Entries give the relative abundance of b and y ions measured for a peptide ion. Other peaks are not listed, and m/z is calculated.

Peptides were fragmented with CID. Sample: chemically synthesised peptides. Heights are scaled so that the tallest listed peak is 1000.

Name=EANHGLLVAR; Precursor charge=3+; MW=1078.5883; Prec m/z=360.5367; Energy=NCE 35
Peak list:
ion 345.224: 1000 (y3)
ion 246.156: 364 (y2)
ion 458.309: 362 (y4)
ion 229.658: 269 (y4(2+))
ion 173.116: 232 (y3(2+))
ion 368.193: 29 (b7(2+))
ion 440.262: 27 (y8(2+))
ion 175.119: 22 (y1)
ion 201.087: 13 (b2)
ion 417.727: 12 (b8(2+))
ion 311.651: 8 (b6(2+))
ion 383.240: 8 (y7(2+))
ion 622.294: 6 (b6)
ion 314.711: 6 (y6(2+))
ion 315.130: 6 (b3)
ion 452.189: 5 (b4)
ion 453.246: 5 (b9(2+))
ion 286.200: 3 (y5(2+))
ion 735.378: 3 (b7)
ion 475.780: 1 (y9(2+))
ion 571.393: 1 (y5)
ion 628.414: 1 (y6)
ion 255.109: 1 (b5(2+))
ion 509.210: 1 (b5)

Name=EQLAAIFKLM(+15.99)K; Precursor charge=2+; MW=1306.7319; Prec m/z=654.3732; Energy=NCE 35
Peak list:
ion 682.396: 1000 (y5)
ion 937.554: 979 (y8)
ion 866.517: 896 (y7)
ion 795.480: 853 (y6)
ion 1050.638: 535 (y9)
ion 525.823: 439 (y9(2+))
ion 626.351: 406 (b6)
ion 589.852: 404 (y10(2+))
ion 535.327: 318 (y4)
ion 407.232: 260 (y3)
ion 581.320: 259 (b10(2+))
ion 258.108: 255 (b2)
ion 1161.634: 213 (b10)
ion 513.267: 175 (b5)
ion 1014.598: 175 (b9)
ion 371.193: 167 (b3)
ion 773.419: 141 (b7)
ion 442.230: 110 (b4)
ion 469.281: 105 (y8(2+))
ion 1178.697: 73 (y10)
ion 294.148: 72 (y2)
ion 901.514: 71 (b8)
ion 433.762: 45 (y7(2+))
ion 398.243: 24 (y6(2+))
ion 451.261: 7 (b8(2+))

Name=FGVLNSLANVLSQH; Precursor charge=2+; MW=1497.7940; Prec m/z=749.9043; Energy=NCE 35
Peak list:
ion 968.516: 1000 (y9)
ion 768.400: 894 (y7)
ion 1082.559: 813 (y10)
ion 697.363: 503 (y6)
ion 881.484: 458 (y8)
ion 598.325: 430 (y11(2+))
ion 371.167: 420 (y3)
ion 484.251: 390 (y4)
ion 1128.641: 312 (b11)
ion 583.320: 203 (y5)
ion 1015.557: 184 (b10)
ion 304.166: 178 (b3)
ion 1195.643: 161 (y11)
ion 731.409: 155 (b7)
ion 647.859: 115 (y12(2+))
ion 531.293: 99 (b5)
ion 417.250: 94 (b4)
ion 802.446: 79 (b8)
ion 1343.732: 55 (b13)
ion 916.489: 54 (b9)
ion 618.325: 53 (b6)
ion 676.370: 32 (y13(2+))
ion 1215.673: 24 (b12)
ion 441.246: 22 (y8(2+))
ion 284.135: 21 (y2)
ion 541.783: 15 (y10(2+))
ion 1351.733: 4 (y13)
ion 1294.711: 3 (y12)